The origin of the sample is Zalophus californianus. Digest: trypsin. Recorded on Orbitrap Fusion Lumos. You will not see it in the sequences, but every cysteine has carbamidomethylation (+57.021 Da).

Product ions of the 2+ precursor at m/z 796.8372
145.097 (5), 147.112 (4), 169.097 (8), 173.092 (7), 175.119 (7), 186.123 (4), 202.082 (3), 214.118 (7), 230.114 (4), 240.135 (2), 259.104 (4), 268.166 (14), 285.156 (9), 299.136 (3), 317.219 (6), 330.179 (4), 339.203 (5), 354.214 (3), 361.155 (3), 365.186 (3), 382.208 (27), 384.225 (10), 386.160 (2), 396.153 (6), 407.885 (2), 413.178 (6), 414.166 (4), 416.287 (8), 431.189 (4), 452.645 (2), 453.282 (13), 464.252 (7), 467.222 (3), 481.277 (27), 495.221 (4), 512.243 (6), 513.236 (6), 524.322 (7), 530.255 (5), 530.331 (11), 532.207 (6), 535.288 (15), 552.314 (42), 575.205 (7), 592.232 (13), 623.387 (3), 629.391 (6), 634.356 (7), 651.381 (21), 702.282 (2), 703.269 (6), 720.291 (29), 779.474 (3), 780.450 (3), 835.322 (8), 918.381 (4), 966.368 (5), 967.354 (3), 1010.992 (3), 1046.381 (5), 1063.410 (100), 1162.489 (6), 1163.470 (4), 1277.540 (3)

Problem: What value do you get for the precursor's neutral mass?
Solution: (m/z − 1.00728) × 2 = 1591.660 Da.

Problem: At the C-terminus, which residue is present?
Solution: Residue: arginine (R).

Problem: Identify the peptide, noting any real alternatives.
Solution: TAGSNVPMDQPCCR
Est. probability: 99%

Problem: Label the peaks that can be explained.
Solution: 175.119 (y1+); 592.232 (y4+); 720.291 (y5+); 835.322 (y6+); 966.368 (y7+); 1063.410 (y8+); 532.207 (y8++); 1162.489 (y9+); 173.092 (b2+); 230.114 (b3+); 431.189 (b5+); 530.255 (b6+); 575.205 (y4-NH3+); 703.269 (y5-NH3+); 1046.381 (y8-NH3+); 702.282 (y12-NH3++); 299.136 (b4-H2O+); 413.178 (b5-H2O+); 414.166 (b5-NH3+); 512.243 (b6-H2O+); 513.236 (b6-NH3+); 145.097 (a2+); 186.123 (NV-CO internal); 202.082 (SN internal); 214.118 (NV internal); 259.104 (GSN internal)

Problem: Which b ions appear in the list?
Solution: b2, b3, b5 and b6.